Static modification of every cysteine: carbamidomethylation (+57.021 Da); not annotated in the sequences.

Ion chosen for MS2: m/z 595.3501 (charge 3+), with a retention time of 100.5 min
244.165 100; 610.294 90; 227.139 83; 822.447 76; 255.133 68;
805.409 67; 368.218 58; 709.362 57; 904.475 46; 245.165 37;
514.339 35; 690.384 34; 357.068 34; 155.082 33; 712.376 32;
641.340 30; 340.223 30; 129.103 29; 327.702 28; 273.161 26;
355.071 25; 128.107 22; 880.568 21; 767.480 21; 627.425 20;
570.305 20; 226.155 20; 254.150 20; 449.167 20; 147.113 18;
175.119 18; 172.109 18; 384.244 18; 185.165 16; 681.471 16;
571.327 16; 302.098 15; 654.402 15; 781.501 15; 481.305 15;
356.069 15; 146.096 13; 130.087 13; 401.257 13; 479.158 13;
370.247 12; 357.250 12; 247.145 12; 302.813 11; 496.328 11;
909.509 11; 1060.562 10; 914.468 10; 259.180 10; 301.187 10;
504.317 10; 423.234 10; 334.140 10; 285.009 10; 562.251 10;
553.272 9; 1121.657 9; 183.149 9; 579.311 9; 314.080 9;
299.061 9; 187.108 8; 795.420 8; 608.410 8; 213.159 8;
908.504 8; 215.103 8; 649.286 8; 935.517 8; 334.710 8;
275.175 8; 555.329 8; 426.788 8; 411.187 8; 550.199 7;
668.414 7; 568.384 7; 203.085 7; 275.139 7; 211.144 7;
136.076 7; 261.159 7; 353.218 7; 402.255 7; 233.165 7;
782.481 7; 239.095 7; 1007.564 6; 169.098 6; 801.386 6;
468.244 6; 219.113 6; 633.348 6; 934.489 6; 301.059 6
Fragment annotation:
* 129.103 = y1-H2O
* 130.087 = y1-NH3
* 147.113 = y1
* 226.155 = y2-H2O
* 227.139 = y2-NH3
* 244.165 = y2
* 245.165 = a2
* 254.150 = internal PGV
* 273.161 = b2
* 302.098 = internal DGE
* 334.140 = internal GEF
* 340.223 = y3-NH3
* 353.218 = internal PGVV
* 357.250 = y3
* 401.257 = b3
* 449.167 = internal DGEF
* 468.244 = internal PGVVD
* 496.328 = b4-H2O
* 504.317 = y4
* 514.339 = b4
* 570.305 = y11-H2O++
* 579.311 = y11++
* 627.425 = b5
* 633.348 = y5
* 690.384 = y6
* 781.501 = b7
* 805.409 = y7
* 880.568 = b8
* 904.475 = y8
* 1060.562 = y10
First choice: [Delta:H(2)C(2)]-VFKIIPGVVDGEFLPK
Posterior probability: 85%
Theoretical neutral mass: 1783.0284 Da | Matched intensity: 41% | Bond coverage: 14 of 15 | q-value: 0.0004 | Species: Mus musculus | Neutral mass: 1783.028 Da | Residues whose order the peaks leave open: V1-F2

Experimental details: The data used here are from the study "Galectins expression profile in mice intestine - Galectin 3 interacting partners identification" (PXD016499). The sample originates from Mus musculus. Sample conditions: strain: C57BL/6; material: jejunum enterocytes. The peptides result from digestion with trypsin. Precursor fragmentation: HCD.